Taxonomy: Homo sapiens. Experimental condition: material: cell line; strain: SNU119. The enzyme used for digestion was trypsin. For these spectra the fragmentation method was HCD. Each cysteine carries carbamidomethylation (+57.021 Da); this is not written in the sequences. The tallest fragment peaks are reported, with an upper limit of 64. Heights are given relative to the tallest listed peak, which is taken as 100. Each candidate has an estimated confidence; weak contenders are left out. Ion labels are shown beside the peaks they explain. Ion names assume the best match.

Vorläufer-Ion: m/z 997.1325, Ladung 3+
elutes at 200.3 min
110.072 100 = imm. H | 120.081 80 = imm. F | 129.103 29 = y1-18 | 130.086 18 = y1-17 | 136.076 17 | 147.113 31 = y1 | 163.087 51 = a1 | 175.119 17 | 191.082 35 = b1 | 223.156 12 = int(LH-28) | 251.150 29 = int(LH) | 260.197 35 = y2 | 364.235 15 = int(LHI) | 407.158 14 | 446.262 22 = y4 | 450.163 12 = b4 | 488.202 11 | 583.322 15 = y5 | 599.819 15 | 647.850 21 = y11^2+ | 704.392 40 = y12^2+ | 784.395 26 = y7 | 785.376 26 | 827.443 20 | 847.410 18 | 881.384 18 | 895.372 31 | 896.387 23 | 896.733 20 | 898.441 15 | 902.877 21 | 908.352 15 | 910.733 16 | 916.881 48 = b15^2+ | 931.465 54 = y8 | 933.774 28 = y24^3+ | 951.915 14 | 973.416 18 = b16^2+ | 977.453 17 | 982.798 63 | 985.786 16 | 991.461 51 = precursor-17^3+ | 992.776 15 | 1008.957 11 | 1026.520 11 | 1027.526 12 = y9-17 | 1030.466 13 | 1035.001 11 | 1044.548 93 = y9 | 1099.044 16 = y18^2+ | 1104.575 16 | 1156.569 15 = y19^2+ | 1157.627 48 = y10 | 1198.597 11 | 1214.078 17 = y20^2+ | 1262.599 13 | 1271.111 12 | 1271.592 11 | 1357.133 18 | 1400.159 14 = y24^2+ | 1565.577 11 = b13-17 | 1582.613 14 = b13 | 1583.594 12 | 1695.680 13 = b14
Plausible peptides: {"[Carbamyl]-FSGDLDDQTCREDLHILFSNHGEIK": "99%"}
PTMs: carbamylation on the N-terminus
Share of listed intensity explained: 64%
Backbone bonds with an ion: 15 of 24
Protein match: Lupus La protein (SSB, P05455)
Protein's organism: Homo sapiens
Neutral mass: 2988.376 Da
Residues whose order the peaks leave open: S2-D4, Q8-D13, S19-N20, G22-E23